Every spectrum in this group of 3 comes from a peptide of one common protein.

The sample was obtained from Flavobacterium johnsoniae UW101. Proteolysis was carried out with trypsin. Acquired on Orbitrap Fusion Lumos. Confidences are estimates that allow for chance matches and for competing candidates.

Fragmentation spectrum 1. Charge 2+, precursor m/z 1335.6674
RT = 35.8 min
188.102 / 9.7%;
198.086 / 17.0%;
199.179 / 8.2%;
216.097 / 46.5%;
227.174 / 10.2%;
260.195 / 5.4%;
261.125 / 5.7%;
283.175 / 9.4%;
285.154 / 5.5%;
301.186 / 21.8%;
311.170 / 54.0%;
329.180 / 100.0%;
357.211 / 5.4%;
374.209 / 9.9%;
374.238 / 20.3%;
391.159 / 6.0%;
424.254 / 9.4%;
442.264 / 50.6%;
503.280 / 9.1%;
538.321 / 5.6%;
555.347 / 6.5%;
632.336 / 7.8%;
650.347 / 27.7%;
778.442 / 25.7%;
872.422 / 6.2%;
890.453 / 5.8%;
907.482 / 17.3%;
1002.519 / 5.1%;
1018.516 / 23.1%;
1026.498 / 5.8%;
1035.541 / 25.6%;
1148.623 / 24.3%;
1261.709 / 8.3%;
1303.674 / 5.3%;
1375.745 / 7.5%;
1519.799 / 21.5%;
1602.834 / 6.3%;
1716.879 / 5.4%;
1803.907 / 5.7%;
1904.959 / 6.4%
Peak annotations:
  260.195 y2
  374.238 y3
  503.280 y4
  650.347 y5
  778.442 y6
  907.482 y7
  1035.541 y8
  1148.623 y9
  1261.709 y10
  1375.745 y11
  1519.799 y13
  216.097 b2
  329.180 b3
  442.264 b4
  555.347 b5
  890.453 b8
  357.211 y3-NH3
  632.336 y5-H2O
  1018.516 y8-NH3
  1602.834 y14-CH4SO
  1716.879 y15-CH4SO
  1803.907 y16-CH4SO
  1904.959 y17-CH4SO
  198.086 b2-H2O
  311.170 b3-H2O
  424.254 b4-H2O
  538.321 b5-NH3
  188.102 a2
  301.186 a3
  1303.674 parent-CH4SO++
  199.179 int II-CO
  227.174 int II
  261.125 int IM[+15.9949]
  374.209 int IIM[+15.9949]
  391.159 int FEN
Proposed sequence: NTIIIM[+15.9949]TSNM[+15.9949]GSNIIQEKFENLK [99%]

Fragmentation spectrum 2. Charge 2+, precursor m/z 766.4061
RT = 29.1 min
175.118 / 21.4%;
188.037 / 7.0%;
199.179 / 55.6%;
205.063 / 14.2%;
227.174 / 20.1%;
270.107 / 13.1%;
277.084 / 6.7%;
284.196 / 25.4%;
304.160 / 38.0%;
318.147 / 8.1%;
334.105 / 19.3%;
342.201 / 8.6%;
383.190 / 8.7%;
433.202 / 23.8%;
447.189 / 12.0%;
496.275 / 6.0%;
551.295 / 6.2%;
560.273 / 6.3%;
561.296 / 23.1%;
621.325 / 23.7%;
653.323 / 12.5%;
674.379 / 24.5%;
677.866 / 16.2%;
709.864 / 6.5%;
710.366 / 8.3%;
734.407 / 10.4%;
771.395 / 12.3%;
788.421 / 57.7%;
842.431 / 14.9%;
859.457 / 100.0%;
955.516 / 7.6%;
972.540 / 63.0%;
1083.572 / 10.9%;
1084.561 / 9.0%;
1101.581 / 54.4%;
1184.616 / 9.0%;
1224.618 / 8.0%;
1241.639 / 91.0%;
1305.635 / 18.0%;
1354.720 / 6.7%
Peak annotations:
  175.118 y1
  304.160 y2
  433.202 y3
  561.296 y4
  674.379 y5
  788.421 y6
  859.457 y7
  972.540 y8
  1101.581 y9
  551.295 y9++
  1305.635 y11
  653.323 y11++
  709.864 y12++
  227.174 b2
  284.196 b3
  560.273 b5
  771.395 y6-NH3
  842.431 y7-NH3
  955.516 y8-NH3
  1083.572 y9-H2O
  1084.561 y9-NH3
  1184.616 y10-CH4SO
  1241.639 y11-CH4SO
  621.325 y11-CH4SO++
  1354.720 y12-CH4SO
  677.866 y12-CH4SO++
  496.275 b5-CH4SO
  199.179 a2
  734.407 parent-CH4SO++
  205.063 int GM[+15.9949]
  277.084 int M[+15.9949]E
  318.147 int LGM[+15.9949]
  334.105 int GM[+15.9949]E
  447.189 int LGM[+15.9949]E
  710.366 y12++ iso1
Proposed sequence: ILGM[+15.9949]ELANLKEER [99%]

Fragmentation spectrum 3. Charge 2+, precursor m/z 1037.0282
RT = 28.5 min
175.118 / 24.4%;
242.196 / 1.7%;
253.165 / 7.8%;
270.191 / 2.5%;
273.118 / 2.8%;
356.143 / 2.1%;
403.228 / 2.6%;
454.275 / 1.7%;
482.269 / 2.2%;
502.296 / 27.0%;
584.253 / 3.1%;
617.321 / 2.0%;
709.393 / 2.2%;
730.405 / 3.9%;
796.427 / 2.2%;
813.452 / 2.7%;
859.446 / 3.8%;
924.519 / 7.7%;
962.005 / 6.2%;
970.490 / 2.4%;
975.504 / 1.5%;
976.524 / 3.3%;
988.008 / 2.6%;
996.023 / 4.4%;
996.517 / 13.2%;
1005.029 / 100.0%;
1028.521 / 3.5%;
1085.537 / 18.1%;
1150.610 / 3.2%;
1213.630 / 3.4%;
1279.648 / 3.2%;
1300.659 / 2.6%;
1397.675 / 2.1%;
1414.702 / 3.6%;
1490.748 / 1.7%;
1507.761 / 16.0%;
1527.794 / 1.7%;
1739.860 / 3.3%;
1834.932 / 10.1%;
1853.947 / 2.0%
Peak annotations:
  175.118 y1
  403.228 y3
  502.296 y4
  617.321 y5
  730.405 y6
  859.446 y7
  1085.537 y9
  1213.630 y10
  1300.659 y11
  1414.702 y12
  1527.794 y13
  270.191 b2
  273.118 y2-NH3
  1397.675 y12-NH3
  1739.860 y15-CH4SO
  253.165 b2-NH3
  482.269 b4-CH4SO
  709.393 b6-CH4SO
  796.427 b7-CH4SO
  924.519 b8-CH4SO
  1150.610 b10-CH4SO
  1279.648 b11-CH4SO
  1507.761 b13-CH4SO
  1834.932 b16-CH4SO
  242.196 a2
  1005.029 parent-CH4SO++
  1028.521 parent-NH3++
  356.143 int PEE
  584.253 int PEELD
Proposed sequence: LRM[+15.9949]EINSKPEELDVLDR [99%]

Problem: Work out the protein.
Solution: Chaperone protein ClpB (clpB, A5FED1).

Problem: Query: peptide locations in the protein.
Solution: LRMEINSKPEELDVLDR (399-415), ILGMELANLKEER (438-450), NTIIIMTSNMGSNIIQEKFENLK (709-731).

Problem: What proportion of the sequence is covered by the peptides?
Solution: 53 out of 867 residues (6%).